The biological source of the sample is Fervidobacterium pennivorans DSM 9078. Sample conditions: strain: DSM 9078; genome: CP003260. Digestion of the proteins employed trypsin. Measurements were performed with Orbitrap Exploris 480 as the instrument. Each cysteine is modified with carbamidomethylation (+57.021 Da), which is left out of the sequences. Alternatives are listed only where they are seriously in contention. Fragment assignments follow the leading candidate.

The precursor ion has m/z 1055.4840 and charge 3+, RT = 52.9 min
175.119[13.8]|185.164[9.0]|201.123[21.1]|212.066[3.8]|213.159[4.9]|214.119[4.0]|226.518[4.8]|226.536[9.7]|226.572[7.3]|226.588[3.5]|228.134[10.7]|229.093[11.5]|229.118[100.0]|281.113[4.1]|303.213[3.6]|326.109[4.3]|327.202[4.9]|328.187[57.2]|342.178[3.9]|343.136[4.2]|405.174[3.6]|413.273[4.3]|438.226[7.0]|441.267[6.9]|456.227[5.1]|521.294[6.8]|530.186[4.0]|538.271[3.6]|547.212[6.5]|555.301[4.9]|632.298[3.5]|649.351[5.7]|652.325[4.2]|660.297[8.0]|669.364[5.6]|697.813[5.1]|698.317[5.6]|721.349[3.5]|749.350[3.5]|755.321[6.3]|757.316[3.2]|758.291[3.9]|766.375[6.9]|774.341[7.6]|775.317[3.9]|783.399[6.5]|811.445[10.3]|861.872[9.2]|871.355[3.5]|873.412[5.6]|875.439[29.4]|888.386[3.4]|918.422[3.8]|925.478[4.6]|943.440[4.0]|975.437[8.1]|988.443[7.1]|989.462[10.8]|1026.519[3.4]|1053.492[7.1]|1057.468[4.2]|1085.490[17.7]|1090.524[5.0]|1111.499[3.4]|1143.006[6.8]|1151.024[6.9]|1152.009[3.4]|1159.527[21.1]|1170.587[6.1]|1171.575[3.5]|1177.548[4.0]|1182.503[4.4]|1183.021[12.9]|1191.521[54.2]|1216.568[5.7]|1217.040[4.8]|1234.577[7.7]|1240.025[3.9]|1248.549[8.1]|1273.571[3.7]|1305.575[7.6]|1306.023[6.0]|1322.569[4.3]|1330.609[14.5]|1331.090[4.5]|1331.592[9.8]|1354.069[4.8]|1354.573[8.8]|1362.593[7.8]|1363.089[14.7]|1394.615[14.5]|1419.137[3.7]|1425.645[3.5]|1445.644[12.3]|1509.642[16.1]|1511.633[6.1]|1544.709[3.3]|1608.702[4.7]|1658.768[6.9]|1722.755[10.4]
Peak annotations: 175.119 (y1), 185.164 (internal VI-CO), 201.123 (a2), 213.159 (internal VI), 214.119 (internal NV), 228.134 (internal IN), 229.093 (internal NN), 229.118 (b2), 303.213 (y2), 327.202 (internal VIN), 328.187 (b3), 342.178 (internal INN), 343.136 (internal NNN), 413.273 (a4), 438.226 (y7 2+), 441.267 (b4), 521.294 (y4), 547.212 (internal PDGYN), 649.351 (y5), 652.325 (b6-NH3), 660.297 (internal PDGYNI), 669.364 (b6), 697.813 (y12 2+), 698.317 (y12 2+ M+1), 755.321 (y13 2+), 766.375 (b7-NH3), 783.399 (b7), 811.445 (y7-CH4SO), 861.872 (y15 2+), 875.439 (y7), 918.422 (y16 2+), 943.440 (y17-CH4SO 2+), 975.437 (y17 2+), 1053.492 (y19-CH4SO 2+), 1085.490 (y19 2+), 1090.524 (y9), 1143.006 (y20 2+), 1159.527 (y21-CH4SO 2+), 1170.587 (y11-CH4SO), 1177.548 (y10), 1182.503 (y21-H2O 2+), 1183.021 (y21-NH3 2+), 1191.521 (y21 2+), 1216.568 (y11-H2O), 1234.577 (y11), 1240.025 (y22-NH3 2+), 1248.549 (y22 2+), 1273.571 (y23-CH4SO 2+), 1305.575 (y23 2+), 1330.609 (y12-CH4SO), 1354.069 (y24-NH3 2+), 1354.573 (y24-NH3 2+ M+1), 1362.593 (y24 2+), 1363.089 (y24 2+ M+1), 1394.615 (y12), 1419.137 (y25 2+), 1425.645 (b13-NH3), 1445.644 (y13-CH4SO), 1509.642 (y13), 1544.709 (y14-CH4SO), 1608.702 (y14), 1722.755 (y15)
Candidate sequences:
1. VEVINNNPDGYNINVDCGSTNPEQAM[+15.9949]KR (99%)
Elemental formula: C129H206N40O49S2; Monoisotopic mass: 3163.4299 Da; Error: +0.1 ppm; Matched intensity: 79%; Backbone bonds with an ion: 22 of 27; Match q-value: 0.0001; Protein's organism: Fervidobacterium pennivorans; Neutral mass: 3163.430 Da